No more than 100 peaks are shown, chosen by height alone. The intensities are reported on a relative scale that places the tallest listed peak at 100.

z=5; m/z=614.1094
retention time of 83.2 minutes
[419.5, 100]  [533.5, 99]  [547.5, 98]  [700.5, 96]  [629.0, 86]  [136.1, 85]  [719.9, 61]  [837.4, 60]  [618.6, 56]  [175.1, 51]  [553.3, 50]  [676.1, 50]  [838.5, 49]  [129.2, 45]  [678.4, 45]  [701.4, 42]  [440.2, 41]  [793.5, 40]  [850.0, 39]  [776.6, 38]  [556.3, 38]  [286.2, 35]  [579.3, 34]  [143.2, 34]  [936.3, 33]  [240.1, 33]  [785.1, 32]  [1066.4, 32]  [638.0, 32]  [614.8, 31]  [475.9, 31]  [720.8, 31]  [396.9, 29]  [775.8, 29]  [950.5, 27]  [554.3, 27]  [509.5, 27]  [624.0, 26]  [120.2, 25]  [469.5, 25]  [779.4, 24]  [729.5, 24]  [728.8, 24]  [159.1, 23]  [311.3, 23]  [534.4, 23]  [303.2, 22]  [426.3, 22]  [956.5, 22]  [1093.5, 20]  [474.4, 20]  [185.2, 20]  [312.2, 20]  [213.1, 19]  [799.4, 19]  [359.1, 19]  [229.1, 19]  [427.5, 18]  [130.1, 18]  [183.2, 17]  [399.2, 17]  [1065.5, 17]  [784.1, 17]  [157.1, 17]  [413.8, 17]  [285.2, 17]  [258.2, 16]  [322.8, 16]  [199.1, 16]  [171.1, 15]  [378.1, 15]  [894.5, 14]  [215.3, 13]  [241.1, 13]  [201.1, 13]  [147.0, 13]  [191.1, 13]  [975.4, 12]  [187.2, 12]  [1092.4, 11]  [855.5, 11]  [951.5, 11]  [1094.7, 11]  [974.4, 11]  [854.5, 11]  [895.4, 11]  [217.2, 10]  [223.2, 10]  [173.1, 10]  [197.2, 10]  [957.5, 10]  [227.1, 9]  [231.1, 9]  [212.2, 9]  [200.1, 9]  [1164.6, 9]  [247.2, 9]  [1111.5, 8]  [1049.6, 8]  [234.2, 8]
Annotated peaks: 120.2 -> F immonium, 136.1 -> Y immonium, 157.1 -> y1-H2O, 175.1 -> y1, 240.1 -> b2-H2O, 258.2 -> b2, 285.2 -> y2-H2O, 303.2 -> y2, 419.5 -> y6++, 440.2 -> y3, 475.9 -> y7++, 533.5 -> y8++, 553.3 -> y4, 556.3 -> b5, 638.0 -> b10++, 676.1 -> y11++, 700.5 -> y5, 701.4 -> y5 M+1, 793.5 -> b13-H2O++, 837.4 -> y6, 950.5 -> y7, 951.5 -> y7 M+1, 956.5 -> b8-H2O, 957.5 -> b8-H2O M+1, 974.4 -> b8, 1065.5 -> y8, 1093.5 -> b9-H2O, 1094.7 -> b9-H2O M+1, 1111.5 -> b9
First choice: EQALNRFDHYVTELDGLDIHFIHQR, probability 99%
PTMs: none
Precursor error: -0.0 ppm
Explained intensity: 39%
Precursor neutral mass: 3065.511 Da

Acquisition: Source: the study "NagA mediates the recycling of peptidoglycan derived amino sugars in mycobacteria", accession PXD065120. Species: Mycolicibacterium smegmatis. Recorded for this sample: material: whole cells; medium: Middlebrook 7H9; time: mid-exponential phase (OD600 0.8); genotype: wild type. Protease for the digest: trypsin. The measurements were made on Orbitrap Fusion. Fragment masses are of low resolution, good to about 0.5 m/z.